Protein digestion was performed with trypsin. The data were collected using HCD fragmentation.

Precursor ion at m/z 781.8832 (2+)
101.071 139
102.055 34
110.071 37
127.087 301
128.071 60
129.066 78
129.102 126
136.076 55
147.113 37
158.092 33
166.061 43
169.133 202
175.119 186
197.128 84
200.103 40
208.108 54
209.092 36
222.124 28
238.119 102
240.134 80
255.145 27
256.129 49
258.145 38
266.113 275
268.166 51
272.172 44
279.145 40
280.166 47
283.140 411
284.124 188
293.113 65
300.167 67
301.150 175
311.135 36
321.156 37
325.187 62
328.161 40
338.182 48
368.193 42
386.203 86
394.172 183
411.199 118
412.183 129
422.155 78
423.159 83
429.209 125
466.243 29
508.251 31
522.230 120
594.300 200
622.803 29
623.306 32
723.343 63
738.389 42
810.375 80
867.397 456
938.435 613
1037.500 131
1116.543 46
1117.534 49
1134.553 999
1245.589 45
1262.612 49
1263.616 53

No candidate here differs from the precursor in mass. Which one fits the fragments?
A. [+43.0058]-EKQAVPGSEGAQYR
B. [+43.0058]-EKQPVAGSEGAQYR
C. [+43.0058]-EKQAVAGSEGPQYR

Answer: B ([+43.0058]-EKQPVAGSEGAQYR). Looking at matched b and y ions, we get 11 for A, 13 for B and 7 for C.

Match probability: 0.99
Assigned peaks: 175.119 -> y1 | 338.182 -> y2 | 466.243 -> y3 | 594.300 -> y5 | 723.343 -> y6 | 810.375 -> y7 | 867.397 -> y8 | 938.435 -> y9 | 1037.500 -> y10 | 1134.553 -> y11 | 1262.612 -> y12 | 301.150 -> b2 | 429.209 -> b3 | 158.092 -> y1-NH3 | 321.156 -> y2-NH3 | 1116.543 -> y11-H2O | 1117.534 -> y11-NH3 | 1245.589 -> y12-NH3 | 622.803 -> y12-H2O++ | 283.140 -> b2-H2O | 284.124 -> b2-NH3 | 411.199 -> b3-H2O | 412.183 -> b3-NH3 | 508.251 -> b4-H2O | 368.193 -> b7-H2O++ | 129.066 -> internal-AG | 169.133 -> internal-PV-CO | 197.128 -> internal-PV | 200.103 -> internal-AQ | 268.166 -> internal-PVA | 325.187 -> internal-QPV | 101.071 -> immonium Q | 102.055 -> immonium E | 136.076 -> immonium Y | 623.306 -> y12-H2O++ isotope | 1263.616 -> y12 isotope